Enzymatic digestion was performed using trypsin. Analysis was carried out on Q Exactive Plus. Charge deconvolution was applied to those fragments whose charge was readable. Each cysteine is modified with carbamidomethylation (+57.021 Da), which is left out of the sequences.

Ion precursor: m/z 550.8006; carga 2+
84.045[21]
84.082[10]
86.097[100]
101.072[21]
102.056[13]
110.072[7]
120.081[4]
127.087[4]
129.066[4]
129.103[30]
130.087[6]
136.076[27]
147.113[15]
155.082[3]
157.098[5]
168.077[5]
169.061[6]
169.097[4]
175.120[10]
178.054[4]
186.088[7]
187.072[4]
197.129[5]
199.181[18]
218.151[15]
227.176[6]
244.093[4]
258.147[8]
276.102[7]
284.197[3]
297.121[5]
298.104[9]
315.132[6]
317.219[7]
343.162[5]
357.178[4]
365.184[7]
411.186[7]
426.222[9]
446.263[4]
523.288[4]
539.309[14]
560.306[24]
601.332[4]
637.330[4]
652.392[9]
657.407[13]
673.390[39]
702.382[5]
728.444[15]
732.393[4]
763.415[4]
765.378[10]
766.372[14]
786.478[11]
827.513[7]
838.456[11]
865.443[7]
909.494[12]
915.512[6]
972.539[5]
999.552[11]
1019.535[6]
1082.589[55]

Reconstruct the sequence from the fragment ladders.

The neutral mass of the precursor (m/z 550.8006, 2+) is 1099.587 Da.

y series, C-terminal residue first, counted from water plus a proton (19.018):
y1 147.113: +128.095 = K
y2 218.151: +71.038 = A
y3 317.219: +99.068 = V
y4 446.263: +129.044 = E
y5 560.306: +114.043 = N
y6 673.390: +113.084 = L/I
y7 786.478: +113.088 = L/I
y8 915.512: +129.034 = E
y9 972.539: +57.027 = G
Mass difference, last y ion to MH+: 128.05 = Q

For the b series, read from the N-terminus and start from a proton (1.007):
b2 186.088: +185.081 = tentatively A + N, or G + Q, order unknown
b3 315.132: +129.044 = E

The match is QGEILNEVAK (calculated mass 1099.587 Da). The ladders do not distinguish L from I.

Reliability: 99%
Ions assigned:
imm(E-H2O)	84.045
imm(K-NH3)	84.082
imm(L/I)	86.097
a(1)	101.072
imm(E)	102.056
y(1)-H2O	129.103
y(1)-NH3	130.087
y(1)	147.113
b(2)-H2O	168.077
b(2)-NH3	169.061
b(2)	186.088
int. GE	187.072
int. IL-CO	199.181
y(2)	218.151
int. IL	227.176
int. NE	244.093
b(3)-H2O	297.121
b(3)-NH3	298.104
b(3)	315.132
y(3)	317.219
int. NEV	343.162
int. LNE	357.178
b(4)-NH3	411.186
y(4)	446.263
b(5)-H2O	523.288
y(5)	560.306
b(6)-H2O	637.330
y(6)	673.390
b(7)-H2O	766.372
y(7)	786.478
b(8)-H2O	865.443
y(8)	915.512
y(9)	972.539